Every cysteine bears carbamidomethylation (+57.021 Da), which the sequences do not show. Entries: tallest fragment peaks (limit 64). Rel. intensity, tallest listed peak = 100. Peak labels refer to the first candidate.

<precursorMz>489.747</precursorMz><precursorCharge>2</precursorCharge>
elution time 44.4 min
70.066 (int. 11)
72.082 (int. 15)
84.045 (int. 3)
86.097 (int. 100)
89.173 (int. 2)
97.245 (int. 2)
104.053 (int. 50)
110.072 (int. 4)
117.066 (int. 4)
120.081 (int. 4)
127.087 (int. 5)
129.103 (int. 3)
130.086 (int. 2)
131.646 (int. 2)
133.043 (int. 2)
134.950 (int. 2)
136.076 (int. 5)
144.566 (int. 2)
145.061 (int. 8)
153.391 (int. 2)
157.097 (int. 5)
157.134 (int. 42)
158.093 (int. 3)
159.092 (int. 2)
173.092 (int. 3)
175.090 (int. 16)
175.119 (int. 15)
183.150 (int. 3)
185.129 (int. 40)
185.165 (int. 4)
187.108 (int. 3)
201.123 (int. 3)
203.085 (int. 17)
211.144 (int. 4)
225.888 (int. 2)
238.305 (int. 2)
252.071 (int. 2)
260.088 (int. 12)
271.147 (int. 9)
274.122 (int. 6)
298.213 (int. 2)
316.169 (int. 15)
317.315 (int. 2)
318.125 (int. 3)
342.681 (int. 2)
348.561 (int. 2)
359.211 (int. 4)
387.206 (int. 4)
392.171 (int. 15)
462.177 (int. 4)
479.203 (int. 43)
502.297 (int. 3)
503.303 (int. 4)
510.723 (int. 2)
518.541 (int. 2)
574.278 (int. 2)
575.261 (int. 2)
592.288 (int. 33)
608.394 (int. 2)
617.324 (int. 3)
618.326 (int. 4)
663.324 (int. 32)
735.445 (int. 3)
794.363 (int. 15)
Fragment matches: 175.119 -> y1, 392.171 -> y3, 479.203 -> y4, 592.288 -> y5, 663.324 -> y6, 794.363 -> y7, 185.129 -> b2, 316.169 -> b3, 387.206 -> b4, 158.093 -> y1-NH3, 318.125 -> y2-NH3, 462.177 -> y4-NH3, 574.278 -> y5-H2O, 575.261 -> y5-NH3, 157.134 -> a2, 359.211 -> a4, 117.066 -> internal SG-CO, 145.061 -> internal SG, 175.090 -> internal AM-CO, 201.123 -> internal LS, 203.085 -> internal AM, 274.122 -> internal AMA, 86.097 -> imm(L/I), 104.053 -> imm(M), 133.043 -> imm(C(cam))
Likeliest peptide: LAMALSGCR
Assignment confidence: confident
PTMs: only the fixed ones | Formula: C39H71N13O12S2 | Calculated mass: 977.4787 Da | Intensity explained: 77% | Source protein: (S)-2-hydroxy-acid oxidase (hao1, A0A8C4EIC0) | Location: 345-353 | Taxon: Dicentrarchus labrax | Order taken from the database: L1-A2, G7-C8

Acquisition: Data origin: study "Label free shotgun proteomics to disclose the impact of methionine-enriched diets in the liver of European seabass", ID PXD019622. Sample source (organism): Dicentrarchus labrax. The peptides come from proteins digested with trypsin. Acquisition instrument: Q Exactive.